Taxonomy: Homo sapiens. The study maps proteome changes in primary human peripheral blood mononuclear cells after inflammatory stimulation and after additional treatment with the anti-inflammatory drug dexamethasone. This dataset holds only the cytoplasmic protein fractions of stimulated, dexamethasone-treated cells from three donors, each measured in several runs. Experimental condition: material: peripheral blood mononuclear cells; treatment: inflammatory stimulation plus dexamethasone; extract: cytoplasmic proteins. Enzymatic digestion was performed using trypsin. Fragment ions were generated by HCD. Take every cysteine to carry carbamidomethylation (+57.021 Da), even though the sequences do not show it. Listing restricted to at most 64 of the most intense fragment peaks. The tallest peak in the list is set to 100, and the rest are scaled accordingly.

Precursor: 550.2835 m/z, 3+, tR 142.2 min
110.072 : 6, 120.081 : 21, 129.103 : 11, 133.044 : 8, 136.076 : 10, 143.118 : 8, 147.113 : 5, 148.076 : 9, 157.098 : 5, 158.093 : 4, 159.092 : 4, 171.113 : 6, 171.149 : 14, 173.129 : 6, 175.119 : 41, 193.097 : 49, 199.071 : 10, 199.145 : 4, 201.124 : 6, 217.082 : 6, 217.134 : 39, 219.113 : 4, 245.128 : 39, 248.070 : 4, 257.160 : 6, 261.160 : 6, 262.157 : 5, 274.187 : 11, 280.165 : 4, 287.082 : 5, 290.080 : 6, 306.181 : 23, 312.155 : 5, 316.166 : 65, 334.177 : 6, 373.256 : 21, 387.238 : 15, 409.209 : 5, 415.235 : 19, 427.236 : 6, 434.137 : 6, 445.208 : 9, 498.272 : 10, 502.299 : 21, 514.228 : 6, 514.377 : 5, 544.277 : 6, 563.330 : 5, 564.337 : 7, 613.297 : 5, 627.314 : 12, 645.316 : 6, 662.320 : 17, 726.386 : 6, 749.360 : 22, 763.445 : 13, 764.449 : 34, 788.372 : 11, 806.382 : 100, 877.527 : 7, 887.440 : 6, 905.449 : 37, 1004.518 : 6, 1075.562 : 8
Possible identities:
  ESIPFAVVGSCEVVR (prob. 99%)
Elemental formula: C72H117N19O23S
Theoretical neutral mass: 1647.8290 Da
Precursor mass error: -0.2 ppm
Backbone bonds with an ion: 10 of 14
Protein's organism: Homo sapiens
Peak identities: 120.081 [immonium F]; 129.103 [internal VG-CO]; 133.044 [immonium C(cam)]; 143.118 [internal AV-CO]; 157.098 [internal VG]; 158.093 [y1-NH3]; 171.113 [internal AV]; 171.149 [internal VV-CO]; 173.129 [internal SI-CO]; 175.119 [y1]; 199.071 [b2-H2O]; 199.145 [internal VV]; 201.124 [internal SI]; 217.082 [b2]; 217.134 [internal PF-CO]; 219.113 [internal FA]; 245.128 [internal PF]; 248.070 [internal SC]; 257.160 [y2-NH3]; 274.187 [y2]; 290.080 [internal CE]; 312.155 [b3-H2O]; 316.166 [internal PFA]; 373.256 [y3]; 409.209 [b4-H2O]; 415.235 [internal PFAV]; 434.137 [internal GSCE]; 502.299 [y4]; 544.277 [p-H2O^3+]; 627.314 [b6-H2O]; 726.386 [b7-H2O]; 749.360 [y6]; 788.372 [y7-H2O]; 806.382 [y7]; 887.440 [y8-H2O]; 905.449 [y8]; 1004.518 [y9]; 1075.562 [y10]